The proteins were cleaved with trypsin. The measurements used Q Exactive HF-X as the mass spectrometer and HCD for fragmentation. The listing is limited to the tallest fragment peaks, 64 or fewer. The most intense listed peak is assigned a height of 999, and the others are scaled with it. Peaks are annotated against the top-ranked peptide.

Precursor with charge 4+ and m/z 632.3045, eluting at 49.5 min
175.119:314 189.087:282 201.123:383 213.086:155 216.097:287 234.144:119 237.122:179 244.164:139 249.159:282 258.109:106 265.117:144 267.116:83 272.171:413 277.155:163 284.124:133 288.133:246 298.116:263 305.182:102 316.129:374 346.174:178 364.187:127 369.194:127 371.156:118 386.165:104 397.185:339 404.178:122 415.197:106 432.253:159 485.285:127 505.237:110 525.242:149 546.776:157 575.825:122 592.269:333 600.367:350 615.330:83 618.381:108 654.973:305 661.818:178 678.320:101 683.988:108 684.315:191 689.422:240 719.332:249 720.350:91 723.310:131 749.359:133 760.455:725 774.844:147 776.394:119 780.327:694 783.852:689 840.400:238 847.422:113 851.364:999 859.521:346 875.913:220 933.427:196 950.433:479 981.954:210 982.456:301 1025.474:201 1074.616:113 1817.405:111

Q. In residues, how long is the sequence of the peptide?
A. 22 residues in total.

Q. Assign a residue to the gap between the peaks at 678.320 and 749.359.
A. Peak-to-peak difference 71.039; matches alanine (A), residue mass 71.037.

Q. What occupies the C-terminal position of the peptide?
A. It is arginine (R).

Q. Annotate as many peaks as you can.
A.
  175.119 y(1) +R
  432.253 y(3) +KE
  678.320 y(5) +MD
  749.359 y(6) +A
  546.776 y(9)++ +SQK
  661.818 y(11)++ +TE
  719.332 y(12)++ +D
  783.852 y(13)++ +E
  840.400 y(14)++ +I
  875.913 y(15)++ +A
  933.427 y(16)++ +D
  981.954 y(17)++ +P
  654.973 y(17)+++
  1025.474 y(18)++ +S
  683.988 y(18)+++
  201.123 b(2) +VT
  364.187 b(3) +Y
  776.394 b(7)
  847.422 b(8) +A
  774.844 y(13)-H2O++
  346.174 b(3)-H2O
  284.124 internal PDA
  371.156 internal SPDA
  982.456 y(17)++ M+1

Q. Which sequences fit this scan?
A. {"VTYLSPDAIEDTESQKAMDKER": 0.99}
Likely co-fragmented peptide: STSQVAASLLASK, charge 2, m/z 631.85; its peaks: b(2) 189.087, y(2) 234.144, y(3) 305.182, b(4) 404.178, y(6) 618.381, y(7) 689.422, y(8) 760.455, y(9) 859.521, y(11) 1074.616